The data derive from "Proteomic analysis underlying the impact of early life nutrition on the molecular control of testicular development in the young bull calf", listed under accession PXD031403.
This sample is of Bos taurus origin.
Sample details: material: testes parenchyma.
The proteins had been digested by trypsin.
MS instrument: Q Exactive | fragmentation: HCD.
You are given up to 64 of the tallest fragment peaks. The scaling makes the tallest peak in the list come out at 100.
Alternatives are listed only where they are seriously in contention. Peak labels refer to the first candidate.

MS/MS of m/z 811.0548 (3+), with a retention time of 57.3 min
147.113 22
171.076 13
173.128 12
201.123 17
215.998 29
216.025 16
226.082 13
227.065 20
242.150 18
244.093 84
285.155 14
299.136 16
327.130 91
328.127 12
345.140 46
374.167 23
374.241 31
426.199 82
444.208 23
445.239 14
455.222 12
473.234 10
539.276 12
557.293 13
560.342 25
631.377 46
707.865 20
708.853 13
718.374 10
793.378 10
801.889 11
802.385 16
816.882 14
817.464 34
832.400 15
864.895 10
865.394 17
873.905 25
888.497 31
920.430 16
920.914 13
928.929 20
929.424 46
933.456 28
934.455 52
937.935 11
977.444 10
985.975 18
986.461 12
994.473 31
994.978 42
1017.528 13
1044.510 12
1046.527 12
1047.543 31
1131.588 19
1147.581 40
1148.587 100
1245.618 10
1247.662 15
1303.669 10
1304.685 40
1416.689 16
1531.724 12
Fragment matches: 147.113 = y1 | 173.128 = int. TV-CO | 201.123 = int. TV | 226.082 = b2-H2O | 227.065 = b2-NH3 | 242.150 = int. IQ | 244.093 = b2 | 327.130 = b3-H2O | 345.140 = b3 | 374.241 = y3 | 426.199 = b4-H2O | 444.208 = b4 | 539.276 = b5-H2O | 557.293 = b5 | 560.342 = y4 | 631.377 = y5 | 708.853 = y12(2+) | 816.882 = y14(2+) | 817.464 = y6 | 864.895 = y15-H2O(2+) | 865.394 = y15-NH3(2+) | 873.905 = y15(2+) | 888.497 = y7 | 928.929 = y16-H2O(2+) | 929.424 = y16-NH3(2+) | 937.935 = y16(2+) | 985.975 = y17-NH3(2+) | 994.473 = y17(2+) | 994.978 = y17(2+) M+1 | 1017.528 = y8 | 1131.588 = y9 | 1245.618 = y10 | 1416.689 = y12 | 1531.724 = y13
Match: DQTVIQNTDGNNNEAWAK[Carboxymethyl]NLK
Confidence in the match: likely, 75%
Next best: none found
Measured neutral mass: 2430.143 Da